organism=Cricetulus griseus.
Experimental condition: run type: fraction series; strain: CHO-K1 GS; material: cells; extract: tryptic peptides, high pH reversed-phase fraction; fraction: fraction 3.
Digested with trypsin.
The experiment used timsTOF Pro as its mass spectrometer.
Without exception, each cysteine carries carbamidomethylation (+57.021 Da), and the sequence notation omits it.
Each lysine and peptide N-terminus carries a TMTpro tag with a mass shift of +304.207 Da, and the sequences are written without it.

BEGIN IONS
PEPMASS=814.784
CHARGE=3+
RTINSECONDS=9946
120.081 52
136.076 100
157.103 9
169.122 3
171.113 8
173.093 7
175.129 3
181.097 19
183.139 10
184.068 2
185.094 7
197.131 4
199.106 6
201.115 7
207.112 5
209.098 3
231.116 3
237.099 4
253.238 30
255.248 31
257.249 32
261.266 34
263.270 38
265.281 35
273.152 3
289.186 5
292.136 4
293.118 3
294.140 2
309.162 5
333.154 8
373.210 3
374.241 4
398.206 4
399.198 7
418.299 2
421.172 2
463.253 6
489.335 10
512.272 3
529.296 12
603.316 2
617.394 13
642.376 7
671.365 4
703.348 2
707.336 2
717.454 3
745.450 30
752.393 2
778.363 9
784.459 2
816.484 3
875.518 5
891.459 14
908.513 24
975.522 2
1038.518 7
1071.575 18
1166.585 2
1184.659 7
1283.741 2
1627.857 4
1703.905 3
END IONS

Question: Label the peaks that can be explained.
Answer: y5 (529.296), y6 +I (642.376), b1 +L (418.299), b2 +A (489.335), b3 +Q (617.394), b4 +Q (745.450), b5 +Y (908.513), b6 +Y (1071.575), b7 +L (1184.659), b8 +V (1283.741), b11 +YQE (1703.905), y5-17 (512.272), a4 (717.454), int YQE (421.172), imm. Y (136.076)

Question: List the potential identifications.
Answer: LAQQYYLVYQEPIPTAQL 99%